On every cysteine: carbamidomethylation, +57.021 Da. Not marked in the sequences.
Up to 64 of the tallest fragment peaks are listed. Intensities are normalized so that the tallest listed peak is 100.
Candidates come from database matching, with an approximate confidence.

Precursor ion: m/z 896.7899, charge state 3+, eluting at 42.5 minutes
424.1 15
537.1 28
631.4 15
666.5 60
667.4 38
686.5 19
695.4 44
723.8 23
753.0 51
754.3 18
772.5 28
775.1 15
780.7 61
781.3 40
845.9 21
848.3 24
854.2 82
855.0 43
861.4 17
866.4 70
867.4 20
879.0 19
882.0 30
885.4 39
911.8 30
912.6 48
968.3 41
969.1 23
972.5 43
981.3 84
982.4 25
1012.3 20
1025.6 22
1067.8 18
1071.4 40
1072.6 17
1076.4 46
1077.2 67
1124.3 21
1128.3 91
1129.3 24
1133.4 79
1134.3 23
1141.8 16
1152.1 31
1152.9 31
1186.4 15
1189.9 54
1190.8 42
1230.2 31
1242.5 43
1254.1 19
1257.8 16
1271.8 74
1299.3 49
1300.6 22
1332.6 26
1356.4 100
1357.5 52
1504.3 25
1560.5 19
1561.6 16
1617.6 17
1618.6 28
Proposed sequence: TKRPGVFGEVGGFGGNFDLSELNYK
Confidence: 99%
Calculated monoisotopic mass: 2687.3344 Da | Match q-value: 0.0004 | Protein match: Phosphoribosylformylglycinamidine cyclo-ligase (purM, A0A2T5IIF6) | Order taken from the database: T1-K2, P4-V6, F7-E9, G11-F13
Explained peaks: 1356.4 is y12+ | 1128.3 is y9+ | 981.3 is y8+ | 854.2 is b17++ | 1133.4 is b22++ | 1271.8 is b24++ | 866.4 is y7+ | 780.7 is y14++ or b16++ | 666.5 is b13++ or y5+ | 1189.9 is b23++ | 1357.5 is y12+ 13C | 1299.3 is y11+ | 1076.4 is b21++ | 695.4 is b14++ | 972.5 is b9+ | 1242.5 is y10+ | 968.3 is b19++ | 1071.4 is b10+ | 1152.1 is y22++ | 1230.2 is y23++ | 911.8 is b18++ | 537.1 is y4+ | 1332.6 is b13+ | 982.4 is y8+ 13C | 1129.3 is y9+ 13C | 848.3 is y7-H2O+ or b24+++ | 723.8 is b15++ | 1025.6 is y19++ | 1012.3 is b20++ | 867.4 is y7+ 13C | 686.5 is b14-H2O++ | 1560.5 is y14+ or b16+ | 1072.6 is b10+ 13C | 1617.6 is y15+ | 424.1 is y3+

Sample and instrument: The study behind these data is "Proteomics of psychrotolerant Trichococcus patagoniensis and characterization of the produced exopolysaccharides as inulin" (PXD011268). Derived from Trichococcus patagoniensis. The proteins underwent trypsin digestion. The instrument in this experiment was LTQ Orbitrap; ions were fragmented by CID. The fragment scans are low resolution (about ±0.5 m/z).